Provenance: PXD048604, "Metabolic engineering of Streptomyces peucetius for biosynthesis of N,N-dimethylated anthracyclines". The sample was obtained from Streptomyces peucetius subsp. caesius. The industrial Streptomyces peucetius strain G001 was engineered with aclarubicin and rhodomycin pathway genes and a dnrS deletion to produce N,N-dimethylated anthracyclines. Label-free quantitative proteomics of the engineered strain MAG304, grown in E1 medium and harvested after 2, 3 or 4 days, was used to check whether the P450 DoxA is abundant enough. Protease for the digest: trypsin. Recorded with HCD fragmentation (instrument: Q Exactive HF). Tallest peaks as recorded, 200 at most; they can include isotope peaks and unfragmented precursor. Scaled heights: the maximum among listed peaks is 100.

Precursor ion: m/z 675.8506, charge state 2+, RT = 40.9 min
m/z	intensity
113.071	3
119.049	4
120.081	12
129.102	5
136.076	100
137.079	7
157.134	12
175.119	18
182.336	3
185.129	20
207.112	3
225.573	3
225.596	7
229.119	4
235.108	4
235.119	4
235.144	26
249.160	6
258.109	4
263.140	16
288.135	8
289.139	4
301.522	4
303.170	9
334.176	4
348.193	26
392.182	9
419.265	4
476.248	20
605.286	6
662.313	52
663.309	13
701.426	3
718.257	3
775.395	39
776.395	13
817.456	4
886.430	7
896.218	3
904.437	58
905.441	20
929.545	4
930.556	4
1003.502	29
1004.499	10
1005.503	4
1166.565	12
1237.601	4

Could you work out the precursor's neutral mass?
First m/z − 1.00728, then × 2: 1349.687 Da.

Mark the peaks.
[(175.119, "y1"), (476.248, "y4"), (605.286, "y5"), (662.313, "y6"), (775.395, "y7"), (904.437, "y8"), (1003.502, "y9"), (1166.565, "y10"), (1237.601, "y11"), (185.129, "b2"), (348.193, "b3"), (886.430, "y8-H2O"), (157.134, "a2"), (207.112, "internal AY-CO"), (229.119, "internal VE"), (235.108, "internal AY"), (235.144, "internal YV-CO"), (258.109, "internal GEA"), (263.140, "internal YV"), (334.176, "internal AYV"), (392.182, "internal YVE"), (136.076, "imm. Y"), (137.079, "imm. Y M+1"), (776.395, "y7 M+1"), (905.441, "y8 M+1"), (1004.499, "y9 M+1"), (1005.503, "y9 M+2")]

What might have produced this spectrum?
1. LAYVEIGEATER [99%]